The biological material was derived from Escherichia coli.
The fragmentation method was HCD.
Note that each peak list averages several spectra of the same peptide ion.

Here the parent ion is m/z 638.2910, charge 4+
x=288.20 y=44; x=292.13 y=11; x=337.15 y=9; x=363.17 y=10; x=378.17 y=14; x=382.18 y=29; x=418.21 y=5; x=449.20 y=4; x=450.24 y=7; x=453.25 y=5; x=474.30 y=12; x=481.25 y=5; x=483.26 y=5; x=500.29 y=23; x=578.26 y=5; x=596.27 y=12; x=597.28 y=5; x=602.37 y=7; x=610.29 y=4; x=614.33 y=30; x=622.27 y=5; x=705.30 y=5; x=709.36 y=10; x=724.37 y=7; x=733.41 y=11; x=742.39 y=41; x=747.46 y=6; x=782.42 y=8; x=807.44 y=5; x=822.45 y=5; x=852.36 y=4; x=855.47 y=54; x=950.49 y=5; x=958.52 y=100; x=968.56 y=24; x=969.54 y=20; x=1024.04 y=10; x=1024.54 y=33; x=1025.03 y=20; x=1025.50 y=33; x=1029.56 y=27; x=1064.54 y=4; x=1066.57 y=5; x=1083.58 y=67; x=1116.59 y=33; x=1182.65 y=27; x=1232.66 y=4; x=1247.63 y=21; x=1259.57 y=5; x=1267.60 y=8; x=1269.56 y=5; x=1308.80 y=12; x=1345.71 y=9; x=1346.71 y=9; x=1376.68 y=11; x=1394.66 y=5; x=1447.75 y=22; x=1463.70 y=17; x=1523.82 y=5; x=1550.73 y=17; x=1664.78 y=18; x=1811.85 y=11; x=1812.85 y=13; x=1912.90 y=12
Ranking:
* SFGAMQTFNSSEM(ox)SAPQMQSVLR (medium, 80%)
* SFGAM(ox)QTFNSSEMSAPQMQSVLR (very low, 10%)
The fragments leave the site open.
Source protein: Galactitol 1-phosphate 5-dehydrogenase (gatD, P0A9S3)
Residues: 203-225
Peak annotations for the first candidate:
y8	958.52
y2	288.20
y10	1116.59
y9	1029.56
y4	474.30
y6	733.41
b3	292.13
b4	363.17
y5	602.37
b6	622.27